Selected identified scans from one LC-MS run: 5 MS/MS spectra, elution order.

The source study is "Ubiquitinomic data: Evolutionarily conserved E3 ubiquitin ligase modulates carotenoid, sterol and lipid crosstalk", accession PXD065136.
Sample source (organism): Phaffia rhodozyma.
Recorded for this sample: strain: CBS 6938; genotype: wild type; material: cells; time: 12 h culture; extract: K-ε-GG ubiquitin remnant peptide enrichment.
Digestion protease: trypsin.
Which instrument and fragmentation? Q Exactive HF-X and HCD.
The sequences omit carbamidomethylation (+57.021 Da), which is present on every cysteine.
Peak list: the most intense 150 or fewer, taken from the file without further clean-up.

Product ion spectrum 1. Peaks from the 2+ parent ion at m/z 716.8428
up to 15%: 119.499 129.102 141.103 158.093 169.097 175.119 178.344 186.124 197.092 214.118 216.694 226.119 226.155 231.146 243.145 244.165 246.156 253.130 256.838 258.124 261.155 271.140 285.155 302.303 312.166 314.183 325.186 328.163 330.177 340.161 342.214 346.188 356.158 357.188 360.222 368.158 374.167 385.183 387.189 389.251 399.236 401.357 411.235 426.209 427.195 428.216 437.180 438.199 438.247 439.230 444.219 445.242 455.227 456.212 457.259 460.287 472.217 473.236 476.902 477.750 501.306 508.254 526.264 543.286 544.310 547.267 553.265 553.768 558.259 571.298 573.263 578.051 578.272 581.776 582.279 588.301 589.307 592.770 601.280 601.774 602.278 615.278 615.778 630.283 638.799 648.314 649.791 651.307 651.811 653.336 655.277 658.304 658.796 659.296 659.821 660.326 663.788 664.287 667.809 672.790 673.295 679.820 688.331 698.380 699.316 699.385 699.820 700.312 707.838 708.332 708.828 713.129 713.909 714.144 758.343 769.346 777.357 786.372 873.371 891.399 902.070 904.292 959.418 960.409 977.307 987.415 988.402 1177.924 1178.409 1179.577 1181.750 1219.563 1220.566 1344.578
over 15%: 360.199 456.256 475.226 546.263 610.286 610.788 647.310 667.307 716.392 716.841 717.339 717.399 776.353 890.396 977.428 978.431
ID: VNK[GG]SNETADNAR (prob. 99%)
Mods: a diglycine remnant of ubiquitin on K3 | Intensity explained: 60%
Marked peaks: 977.428 -> y9, 890.396 -> y8, 647.310 -> y6, 610.286 -> y10++, 978.431 -> y9 iso1, 456.256 -> b3, 360.199 -> y3, 546.263 -> y5, 717.339 -> p++ iso1, 716.841 -> p++, 667.307 -> y11++, 776.353 -> y7, 610.788 -> y10++ iso1, 475.226 -> y4, 1219.563 -> y10, 891.399 -> y8 iso1, 357.188 -> int NK[GG], 175.119 -> y1, 708.332 -> p-NH3++, 214.118 -> b2, 246.156 -> y2, 658.796 -> y11-NH3++, 439.230 -> b3-NH3, 601.774 -> y10-NH3++, 601.280 -> y10-H2O++, 667.809 -> y11++ iso1, 648.314 -> y6 iso1, 959.418 -> y9-H2O, 444.219 -> int NK[GG]S, 960.409 -> y9-NH3, 330.177 -> int K[GG]S, 777.357 -> y7 iso1, 1220.566 -> y10 iso1, 708.828 -> p-NH3++ iso1, 707.838 -> p-H2O++, 543.286 -> b4, 457.259 -> b3 iso1, 758.343 -> y7-H2O, 658.304 -> y11-H2O++, 197.092 -> b2-NH3, 312.166 -> int K[GG]S-H2O, 573.263 -> int K[GG]SNE, 873.371 -> y8-NH3, 186.124 -> a2, 547.267 -> y5 iso1, 602.278 -> y10-NH3++ iso1, 786.372 -> b6, 526.264 -> b4-NH3, 659.296 -> y11-NH3++ iso1, 438.247 -> b3-H2O, 558.259 -> int NK[GG]SN, 769.346 -> b6-NH3, 426.209 -> int NK[GG]S-H2O, 630.283 -> y6-NH3, 158.093 -> y1-NH3

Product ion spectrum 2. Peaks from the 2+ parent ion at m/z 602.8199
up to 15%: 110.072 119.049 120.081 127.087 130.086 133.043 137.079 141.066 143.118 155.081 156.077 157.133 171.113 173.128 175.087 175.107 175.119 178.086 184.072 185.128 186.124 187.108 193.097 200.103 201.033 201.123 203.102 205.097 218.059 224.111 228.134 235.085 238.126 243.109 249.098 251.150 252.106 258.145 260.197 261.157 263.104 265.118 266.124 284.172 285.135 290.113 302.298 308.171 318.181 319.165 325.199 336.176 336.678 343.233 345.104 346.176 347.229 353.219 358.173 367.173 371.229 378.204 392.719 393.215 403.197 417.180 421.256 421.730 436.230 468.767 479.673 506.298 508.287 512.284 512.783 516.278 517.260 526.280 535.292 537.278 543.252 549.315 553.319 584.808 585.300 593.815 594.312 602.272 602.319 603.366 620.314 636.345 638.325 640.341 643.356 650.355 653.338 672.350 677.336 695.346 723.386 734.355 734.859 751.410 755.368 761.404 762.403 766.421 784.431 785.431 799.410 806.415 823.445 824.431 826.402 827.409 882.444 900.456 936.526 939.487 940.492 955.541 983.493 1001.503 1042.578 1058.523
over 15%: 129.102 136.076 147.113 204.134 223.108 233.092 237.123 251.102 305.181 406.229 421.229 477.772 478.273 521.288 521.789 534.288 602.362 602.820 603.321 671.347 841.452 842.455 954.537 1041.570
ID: YSLGLHQTTGK (prob. 99%)
Mods: none | Intensity explained: 73%
Marked peaks: 136.076 -> imm Y, 841.452 -> y8, 671.347 -> b6, 223.108 -> a2, 477.772 -> y9++, 521.288 -> y10++, 602.820 -> p++, 251.102 -> b2, 603.321 -> p++ iso1, 204.134 -> y2, 954.537 -> y9, 421.229 -> y8++, 129.102 -> y1-H2O, 534.288 -> b5, 406.229 -> y4, 842.455 -> y8 iso1, 1041.570 -> y10, 147.113 -> y1, 478.273 -> y9++ iso1, 233.092 -> b2-H2O, 521.789 -> y10++ iso1, 305.181 -> y3, 336.176 -> b6++, 784.431 -> y7, 173.128 -> int SL-CO, 130.086 -> y1-NH3, 110.072 -> imm H, 346.176 -> b3-H2O, 672.350 -> b6 iso1, 593.815 -> p-H2O++, 266.124 -> int HQ, 517.260 -> y5-NH3, 258.145 -> int SLG, 421.730 -> y8++ iso1, 186.124 -> y2-H2O, 653.338 -> b6-H2O, 955.541 -> y9 iso1, 594.312 -> p-H2O++ iso1, 436.230 -> int GLHQ, 392.719 -> y7++, 137.079 -> imm Y iso1, 512.284 -> y10-H2O++, 823.445 -> y8-H2O, 1042.578 -> y10 iso1, 143.118 -> int LG-CO, 308.171 -> int GLH, 516.278 -> b5-H2O, 187.108 -> y2-NH3, 799.410 -> b7, 506.298 -> a5, 403.197 -> b4-H2O, 171.113 -> int LG, 201.123 -> int SL, 367.173 -> int HQT, 643.356 -> a6, 900.456 -> b8, 252.106 -> b2 iso1, 936.526 -> y9-H2O, 785.431 -> y7 iso1, 468.767 -> y9-H2O++, 535.292 -> b5 iso1, 371.229 -> int SLGL, 336.678 -> b6++ iso1, 882.444 -> b8-H2O, 824.431 -> y8-NH3, 512.783 -> y10-H2O++ iso1, 251.150 -> int LH, 203.102 -> int TT, 983.493 -> b9-H2O, 766.421 -> y7-H2O, 421.256 -> int LGLH, 1001.503 -> b9, 1058.523 -> b10, 224.111 -> a2 iso1, 175.107 -> int TT-CO

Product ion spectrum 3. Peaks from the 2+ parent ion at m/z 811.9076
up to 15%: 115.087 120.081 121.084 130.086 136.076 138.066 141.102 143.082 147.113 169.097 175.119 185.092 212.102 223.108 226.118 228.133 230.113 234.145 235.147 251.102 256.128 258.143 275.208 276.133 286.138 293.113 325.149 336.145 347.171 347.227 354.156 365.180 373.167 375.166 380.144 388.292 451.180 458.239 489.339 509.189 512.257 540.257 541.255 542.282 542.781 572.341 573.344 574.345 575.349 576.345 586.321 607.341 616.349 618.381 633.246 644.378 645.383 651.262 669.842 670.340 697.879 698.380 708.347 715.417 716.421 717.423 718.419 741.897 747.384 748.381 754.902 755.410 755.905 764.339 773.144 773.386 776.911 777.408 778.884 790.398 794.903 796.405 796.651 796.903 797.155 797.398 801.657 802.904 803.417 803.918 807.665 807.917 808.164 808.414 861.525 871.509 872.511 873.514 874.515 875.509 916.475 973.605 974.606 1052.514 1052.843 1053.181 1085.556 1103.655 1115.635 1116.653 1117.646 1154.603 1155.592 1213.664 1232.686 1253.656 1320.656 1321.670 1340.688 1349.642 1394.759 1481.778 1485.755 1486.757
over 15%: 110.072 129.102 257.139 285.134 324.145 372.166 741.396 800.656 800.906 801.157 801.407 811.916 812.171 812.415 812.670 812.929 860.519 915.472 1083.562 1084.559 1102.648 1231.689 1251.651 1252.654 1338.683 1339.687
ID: HFSPAPAPAPVSGMTR (prob. 99%)
Mods: none | Intensity explained: 29%
Marked peaks: 285.134 -> b2, 1251.651 -> y13, 1338.683 -> y14, 257.139 -> a2, 1083.562 -> y11, 1252.654 -> y13 iso1, 1339.687 -> y14 iso1, 372.166 -> b3, 110.072 -> imm H, 915.472 -> y9, 1084.559 -> y11 iso1, 120.081 -> imm F, 286.138 -> b2 iso1, 916.475 -> y9 iso1, 540.257 -> b5, 1340.688 -> y14 iso2, 354.156 -> b3-H2O, 1253.656 -> y13 iso2, 802.904 -> p-H2O++, 542.282 -> y11++, 747.384 -> y7, 175.119 -> y1, 542.781 -> y11++ iso1, 458.239 -> y9++, 1485.755 -> y15, 1486.757 -> y15 iso1, 1154.603 -> y12, 258.143 -> a2 iso1, 669.842 -> y14++, 708.347 -> b7, 256.128 -> int SPA, 373.167 -> b3 iso1, 1085.556 -> y11 iso2, 748.381 -> y7 iso1, 541.255 -> b5 iso1, 670.340 -> y14++ iso1

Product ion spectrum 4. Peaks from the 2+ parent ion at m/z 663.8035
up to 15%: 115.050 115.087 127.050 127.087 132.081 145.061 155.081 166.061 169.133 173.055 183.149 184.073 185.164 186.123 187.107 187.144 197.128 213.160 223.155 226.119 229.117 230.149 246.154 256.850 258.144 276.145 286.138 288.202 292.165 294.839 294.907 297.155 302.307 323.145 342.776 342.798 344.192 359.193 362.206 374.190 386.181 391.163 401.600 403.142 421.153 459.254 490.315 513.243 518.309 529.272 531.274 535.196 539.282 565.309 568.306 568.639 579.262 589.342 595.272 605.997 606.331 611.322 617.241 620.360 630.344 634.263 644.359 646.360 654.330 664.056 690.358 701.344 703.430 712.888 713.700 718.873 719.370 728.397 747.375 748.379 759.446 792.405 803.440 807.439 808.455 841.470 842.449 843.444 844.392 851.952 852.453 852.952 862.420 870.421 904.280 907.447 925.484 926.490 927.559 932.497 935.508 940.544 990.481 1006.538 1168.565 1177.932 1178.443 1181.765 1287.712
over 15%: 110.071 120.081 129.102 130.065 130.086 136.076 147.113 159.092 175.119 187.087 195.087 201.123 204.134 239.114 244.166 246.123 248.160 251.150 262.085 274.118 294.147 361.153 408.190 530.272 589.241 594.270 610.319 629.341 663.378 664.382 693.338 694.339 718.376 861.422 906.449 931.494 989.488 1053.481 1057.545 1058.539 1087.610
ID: SWM[Oxidation]NVVWNM[Oxidation]K (prob. 99%)
Mods: oxidation on M3 and oxidation on M9 | Intensity explained: 33%
Marked peaks: 246.123 -> a2, 693.338 -> y5, 129.102 -> y1-H2O, 594.270 -> y4, 274.118 -> b2, 629.341 -> y5-CH4SO, 408.190 -> y3, 147.113 -> y1, 530.272 -> y4-CH4SO, 989.488 -> y8-CH4SO, 906.449 -> y7, 361.153 -> int M[Oxidation]NV, 159.092 -> imm W, 1053.481 -> y8, 130.086 -> y1-NH3, 294.147 -> y2, 694.339 -> y5 iso1, 230.149 -> y2-CH4SO, 421.153 -> b3, 842.449 -> y7-CH4SO, 344.192 -> y3-CH4SO, 391.163 -> y3-NH3, 634.263 -> b5, 792.405 -> y6, 595.272 -> y4 iso1, 531.274 -> y4-CH4SO iso1, 535.196 -> b4, 630.344 -> y5-CH4SO iso1, 617.241 -> b5-NH3, 907.447 -> y7 iso1, 403.142 -> b3-H2O

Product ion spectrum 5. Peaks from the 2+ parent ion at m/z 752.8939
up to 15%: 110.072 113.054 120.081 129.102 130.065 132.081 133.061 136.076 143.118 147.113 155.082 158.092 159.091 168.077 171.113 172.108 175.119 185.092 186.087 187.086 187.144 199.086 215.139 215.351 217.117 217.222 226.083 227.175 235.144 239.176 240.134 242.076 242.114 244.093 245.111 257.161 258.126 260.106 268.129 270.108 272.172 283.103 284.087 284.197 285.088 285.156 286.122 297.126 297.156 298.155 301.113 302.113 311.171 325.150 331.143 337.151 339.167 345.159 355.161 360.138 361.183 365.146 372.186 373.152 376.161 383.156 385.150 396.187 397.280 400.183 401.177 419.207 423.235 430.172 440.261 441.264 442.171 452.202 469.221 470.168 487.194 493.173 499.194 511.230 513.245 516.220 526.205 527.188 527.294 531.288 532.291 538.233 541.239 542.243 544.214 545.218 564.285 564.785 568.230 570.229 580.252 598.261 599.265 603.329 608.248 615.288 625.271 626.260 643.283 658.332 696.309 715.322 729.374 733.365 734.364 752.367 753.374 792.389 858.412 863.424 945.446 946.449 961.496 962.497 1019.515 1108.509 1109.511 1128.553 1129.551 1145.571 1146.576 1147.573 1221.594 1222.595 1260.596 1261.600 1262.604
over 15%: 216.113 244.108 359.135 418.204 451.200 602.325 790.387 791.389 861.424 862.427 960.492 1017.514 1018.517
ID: GIIIYSEAMSPPAR (prob. 90%)
Mods: none | Intensity explained: 13%
Marked peaks: 960.492 -> b9-H2O, 175.119 -> y1, 1108.509 -> y10, 440.261 -> y4, 284.197 -> b3, 945.446 -> y9, 961.496 -> b9-H2O iso1, 136.076 -> imm Y, 527.294 -> y5, 1109.511 -> y10 iso1, 171.113 -> b2, 729.374 -> y7, 658.332 -> y6, 1221.594 -> y11, 962.497 -> b9-H2O iso2, 946.449 -> y9 iso1, 423.235 -> y4-NH3, 858.412 -> y8, 158.092 -> y1-NH3, 143.118 -> a2, 1222.595 -> y11 iso1, 441.264 -> y4 iso1, 397.280 -> b4
Likely also present: GWDQGVAGMAIGGER (2+, m/z 752.35): 244.108 -> b2, 359.135 -> b3, 361.183 -> y3, 418.204 -> y4, 487.194 -> b4, 531.288 -> y5, 544.214 -> b5, 602.325 -> y6, 643.283 -> b6, 733.365 -> y7, 790.387 -> y8, 861.424 -> y9, 1017.514 -> y11, 1145.571 -> y12, 1260.596 -> y13